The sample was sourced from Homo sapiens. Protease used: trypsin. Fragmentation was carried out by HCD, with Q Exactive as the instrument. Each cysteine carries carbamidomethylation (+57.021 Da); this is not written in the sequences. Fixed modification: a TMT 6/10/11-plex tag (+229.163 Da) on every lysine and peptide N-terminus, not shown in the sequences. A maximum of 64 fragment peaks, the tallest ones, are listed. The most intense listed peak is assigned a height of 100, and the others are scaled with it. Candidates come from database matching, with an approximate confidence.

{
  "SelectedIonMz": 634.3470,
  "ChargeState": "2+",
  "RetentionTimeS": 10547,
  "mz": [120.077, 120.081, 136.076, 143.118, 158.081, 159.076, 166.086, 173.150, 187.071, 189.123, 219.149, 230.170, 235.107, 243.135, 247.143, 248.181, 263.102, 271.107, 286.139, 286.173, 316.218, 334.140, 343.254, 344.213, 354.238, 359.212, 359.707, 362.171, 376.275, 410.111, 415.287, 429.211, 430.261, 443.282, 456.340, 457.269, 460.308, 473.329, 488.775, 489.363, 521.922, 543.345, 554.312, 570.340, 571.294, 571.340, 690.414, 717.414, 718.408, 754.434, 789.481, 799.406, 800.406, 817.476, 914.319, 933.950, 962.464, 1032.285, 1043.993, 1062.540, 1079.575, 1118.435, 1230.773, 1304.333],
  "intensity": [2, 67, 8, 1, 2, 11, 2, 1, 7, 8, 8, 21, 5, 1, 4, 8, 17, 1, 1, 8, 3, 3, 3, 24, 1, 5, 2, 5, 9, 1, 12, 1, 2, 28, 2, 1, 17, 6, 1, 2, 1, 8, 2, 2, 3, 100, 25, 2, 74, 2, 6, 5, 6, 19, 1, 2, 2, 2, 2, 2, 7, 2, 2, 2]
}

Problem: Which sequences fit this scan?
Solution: NVQFVFDAV - 99%

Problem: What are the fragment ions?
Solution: imm. F = 120.08; DA-CO internal = 159.08; DA internal = 187.07; y2+ = 189.12; FV-CO internal = 219.15; intact tag = 230.17; FD-CO internal = 235.11; FV internal = 247.14; FD internal = 263.10; y3-H2O+ = 286.14; a1+ = 316.22; FDA internal = 334.14; b1+ = 344.21; VFD internal = 362.17; a2+ = 415.29; b2+ = 443.28; a3+ = 543.35; b3-NH3+ = 554.31; b3+ = 571.34; a4+ = 690.41; b4+ = 718.41; a5+ = 789.48; b5+ = 817.48; b7-NH3+ = 1062.54; b7+ = 1079.58